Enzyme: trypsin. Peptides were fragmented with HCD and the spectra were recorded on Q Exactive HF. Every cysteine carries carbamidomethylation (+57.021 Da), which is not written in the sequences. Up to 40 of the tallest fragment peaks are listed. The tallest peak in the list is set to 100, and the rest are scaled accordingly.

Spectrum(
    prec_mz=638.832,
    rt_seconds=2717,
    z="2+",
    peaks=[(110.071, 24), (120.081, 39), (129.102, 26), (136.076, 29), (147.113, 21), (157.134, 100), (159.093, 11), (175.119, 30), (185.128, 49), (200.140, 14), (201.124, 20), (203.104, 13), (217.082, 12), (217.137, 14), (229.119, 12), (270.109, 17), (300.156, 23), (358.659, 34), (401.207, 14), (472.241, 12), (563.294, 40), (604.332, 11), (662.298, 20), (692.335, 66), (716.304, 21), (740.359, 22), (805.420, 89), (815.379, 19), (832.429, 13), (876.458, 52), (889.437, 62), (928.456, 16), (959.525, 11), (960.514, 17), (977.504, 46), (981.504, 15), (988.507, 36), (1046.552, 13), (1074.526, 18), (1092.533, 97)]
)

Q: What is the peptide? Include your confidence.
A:
- ALDTALETWTR 0.99

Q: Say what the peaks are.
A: {"157.134": "a2", "159.093": "imm. W", "175.119": "y1", "185.128": "b2", "201.124": "internal LD-CO", "217.082": "internal DT", "229.119": "internal LD", "300.156": "b3", "401.207": "b4", "472.241": "b5", "563.294": "y4", "692.335": "y5", "805.420": "y6", "876.458": "y7", "977.504": "y8", "1074.526": "y9-H2O", "1092.533": "y9"}